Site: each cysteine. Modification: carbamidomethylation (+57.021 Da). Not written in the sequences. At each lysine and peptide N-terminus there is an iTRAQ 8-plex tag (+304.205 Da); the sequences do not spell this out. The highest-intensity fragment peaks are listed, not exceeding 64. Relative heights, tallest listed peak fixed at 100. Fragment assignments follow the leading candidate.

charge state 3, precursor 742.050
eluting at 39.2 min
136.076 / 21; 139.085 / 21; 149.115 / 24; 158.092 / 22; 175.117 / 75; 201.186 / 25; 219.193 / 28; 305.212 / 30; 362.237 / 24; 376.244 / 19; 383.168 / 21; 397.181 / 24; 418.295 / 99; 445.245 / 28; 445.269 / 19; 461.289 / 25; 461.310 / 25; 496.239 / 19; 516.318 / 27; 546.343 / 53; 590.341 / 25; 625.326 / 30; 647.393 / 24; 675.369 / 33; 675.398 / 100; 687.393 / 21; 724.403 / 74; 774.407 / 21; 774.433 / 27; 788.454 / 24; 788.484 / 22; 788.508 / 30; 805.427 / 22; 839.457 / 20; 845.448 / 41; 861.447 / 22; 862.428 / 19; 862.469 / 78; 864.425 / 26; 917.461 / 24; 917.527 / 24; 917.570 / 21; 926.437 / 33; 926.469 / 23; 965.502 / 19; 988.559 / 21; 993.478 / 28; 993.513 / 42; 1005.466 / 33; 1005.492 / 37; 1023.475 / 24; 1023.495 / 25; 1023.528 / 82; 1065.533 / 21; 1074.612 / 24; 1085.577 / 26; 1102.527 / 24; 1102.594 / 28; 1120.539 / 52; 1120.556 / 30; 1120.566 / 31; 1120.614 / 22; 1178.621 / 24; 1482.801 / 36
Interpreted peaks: 175.117 [y1 +R] | 445.245 [y4 +GVN] | 774.407 [y7 +SLE] | 845.448 [y8 +A] | 1005.466 [y9 +C] | 362.237 [b1 +G] | 461.310 [b2 +V] | 590.341 [b3 +E] | 805.427 [b5 +SQ] | 862.469 [b6 +G] | 993.513 [b7 +M] | 158.092 [y1-NH3] | 965.502 [a7] | 305.212 [whole tag]
Likeliest peptide: GVESQGMLLCASLEGVNR [0.99]
Share of listed intensity explained: 24%
Bond coverage: 11 of 17
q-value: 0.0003
Protein match: Tyrosine--tRNA ligase (YARS1, A0ABI8AN20)
Position in protein: 469-486

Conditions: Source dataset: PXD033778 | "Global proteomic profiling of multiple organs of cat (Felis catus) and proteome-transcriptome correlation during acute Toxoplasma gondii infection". Derived from Felis catus. Conditions of this sample: time: 7 days post-infection. Enzymatic digestion was performed using trypsin. Instrument = TripleTOF 5600.